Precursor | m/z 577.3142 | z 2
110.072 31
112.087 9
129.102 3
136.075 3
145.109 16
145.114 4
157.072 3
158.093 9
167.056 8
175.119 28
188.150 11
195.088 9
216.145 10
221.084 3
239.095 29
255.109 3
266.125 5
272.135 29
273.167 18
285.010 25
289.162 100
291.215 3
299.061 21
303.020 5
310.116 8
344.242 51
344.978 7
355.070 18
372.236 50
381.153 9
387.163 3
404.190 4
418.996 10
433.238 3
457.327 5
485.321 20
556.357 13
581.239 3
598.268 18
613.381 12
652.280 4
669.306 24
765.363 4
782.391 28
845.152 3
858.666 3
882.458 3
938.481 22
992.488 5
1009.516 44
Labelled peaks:
289.162,y_2
344.242,a_3
372.236,b_3
110.072,imm(H)
272.135,y_2-NH3
175.119,y_1
782.391,y_7
669.306,y_6
938.481,y_9
485.321,b_4
273.167,b_2
598.268,y_5
145.109,tag ion
556.357,b_5
613.381,b_6
188.150,a_1
216.145,b_1
112.087,imm(R-NH3)
381.153,int AGHD
195.088,int GH
158.093,y_1-NH3
310.116,int GHD
457.327,a_4
266.125,int AGH
404.190,y_3
652.280,y_6-NH3
765.363,y_7-NH3
387.163,y_3-NH3
433.238,b_8++
581.239,y_5-NH3
Plausible peptides:
- [+144.1021]-AGVLAGHDNR - very strong
Modifications: an iTRAQ 4-plex tag on the N-terminus
Formula: C45[13C]3H80N17[15N]O15
Error: +1.5 ppm
Explained intensity: 73%
Measured neutral mass: 1152.614 Da
Residues whose order the peaks leave open: none

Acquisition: Organism of origin: Mus musculus. Sample details: material: primary astrocytes; extract: singly phosphorylated peptides; fraction: 2. Enzyme: trypsin. Measured on Q Exactive.